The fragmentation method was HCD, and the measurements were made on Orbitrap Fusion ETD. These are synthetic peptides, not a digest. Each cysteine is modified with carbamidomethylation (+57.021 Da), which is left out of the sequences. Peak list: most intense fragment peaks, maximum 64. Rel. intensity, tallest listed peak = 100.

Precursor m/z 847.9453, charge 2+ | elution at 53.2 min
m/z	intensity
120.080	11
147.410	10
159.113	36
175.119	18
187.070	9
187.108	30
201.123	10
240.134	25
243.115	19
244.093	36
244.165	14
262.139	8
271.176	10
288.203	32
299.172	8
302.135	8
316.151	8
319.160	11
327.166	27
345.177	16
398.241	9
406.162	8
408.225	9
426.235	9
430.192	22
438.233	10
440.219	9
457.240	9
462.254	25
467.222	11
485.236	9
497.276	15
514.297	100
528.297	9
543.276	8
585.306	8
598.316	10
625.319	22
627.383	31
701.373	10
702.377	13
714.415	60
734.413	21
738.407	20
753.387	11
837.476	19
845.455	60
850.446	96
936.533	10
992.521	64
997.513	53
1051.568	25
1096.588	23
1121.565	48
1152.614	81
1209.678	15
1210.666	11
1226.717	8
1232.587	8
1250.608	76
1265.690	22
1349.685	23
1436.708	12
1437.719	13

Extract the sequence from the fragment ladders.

For precursor m/z 847.9453 and charge 2+: neutral mass 1693.876 Da.

Start at 19.018 (water plus a proton) and follow the y series from the C-terminus:
y2 262.139: +243.121 = maybe D + K, or R + S; order not shown
y4 462.254: +200.115 = maybe L/I + S, or T + V; order not shown
y5 625.319: +163.065 = Y
y6 738.407: +113.088 = L/I
y7 837.476: +99.069 = V
y8 936.533: +99.057 = V
y9 1051.568: +115.035 = D
y10 1152.614: +101.046 = T
y11 1265.690: +113.076 = L/I
How far from the last y ion to MH+? 429.19 = an unassigned stretch

The b ladder begins at 1.007 (a proton) and is read from the N-terminus:
b2 187.108: +186.101 = maybe S + V; order not shown
b3 302.135: +115.027 = D
b4 430.192: +128.057 = Q
b5 543.276: +113.084 = L/I

That gives (186.101 Da)DQLTDVVLY(200.115 Da)(243.121 Da); these steps do not settle the rest. Each L may be isoleucine.

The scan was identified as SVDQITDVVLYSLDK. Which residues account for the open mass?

186.101: SV, 186.100 by calculation
200.115: SL, 200.116 by calculation
243.121: DK, 243.122 by calculation
Its calculated mass is 1693.877 Da, and the precursor gives 1693.876.

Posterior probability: 99%
Interpreted peaks: {"a2": 159.113, "b2": 187.108, "y2": 262.139, "b3": 302.135, "internal TDV": 316.151, "b4": 430.192, "y4": 462.254, "b5": 543.276, "y5": 625.319, "y6": 738.407, "y7": 837.476, "y8": 936.533, "y9": 1051.568, "y10": 1152.614, "y11": 1265.690}